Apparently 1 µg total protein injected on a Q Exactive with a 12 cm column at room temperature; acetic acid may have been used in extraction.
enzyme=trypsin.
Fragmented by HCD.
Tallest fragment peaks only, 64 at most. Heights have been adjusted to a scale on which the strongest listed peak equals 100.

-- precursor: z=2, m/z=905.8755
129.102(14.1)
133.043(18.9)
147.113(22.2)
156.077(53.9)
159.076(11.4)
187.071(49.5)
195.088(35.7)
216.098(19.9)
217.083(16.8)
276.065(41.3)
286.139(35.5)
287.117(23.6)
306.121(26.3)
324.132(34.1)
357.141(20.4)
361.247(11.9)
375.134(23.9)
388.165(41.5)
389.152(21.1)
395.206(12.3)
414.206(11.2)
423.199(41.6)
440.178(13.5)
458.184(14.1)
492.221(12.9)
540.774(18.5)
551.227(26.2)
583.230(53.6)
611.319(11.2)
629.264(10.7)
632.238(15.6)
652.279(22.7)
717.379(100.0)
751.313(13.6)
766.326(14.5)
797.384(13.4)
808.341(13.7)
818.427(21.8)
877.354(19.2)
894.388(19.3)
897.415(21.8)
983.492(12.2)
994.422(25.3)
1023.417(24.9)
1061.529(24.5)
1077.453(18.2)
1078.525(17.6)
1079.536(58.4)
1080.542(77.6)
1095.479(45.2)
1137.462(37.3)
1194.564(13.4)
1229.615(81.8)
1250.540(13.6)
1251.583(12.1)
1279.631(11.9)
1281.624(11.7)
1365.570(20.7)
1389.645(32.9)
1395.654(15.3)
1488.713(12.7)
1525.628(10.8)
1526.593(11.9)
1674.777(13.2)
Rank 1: GEVC[Carbamidomethyl]DLNEQNTYTMH, high, 99%
Matched intensity: 30%
Bonds covered: 14 of 14
Order not fixed by the main ion series: none
Explained peaks: 133.04 = Imm-C(cam), 156.08 = y1+, 159.08 = a2+, 187.07 = b2+, 286.14 = b3+, 287.12 = y2+, 375.13 = internal VC[Carbamidomethyl]D, 388.17 = y3+, 389.15 = internal EVC[Carbamidomethyl], 551.23 = y4+, 652.28 = y5+, 766.33 = y6+, 877.35 = y14++, 894.39 = y7+, 1023.42 = y8+, 1137.46 = y9+, 1250.54 = y10+, 1365.57 = y11+, 1525.63 = y12+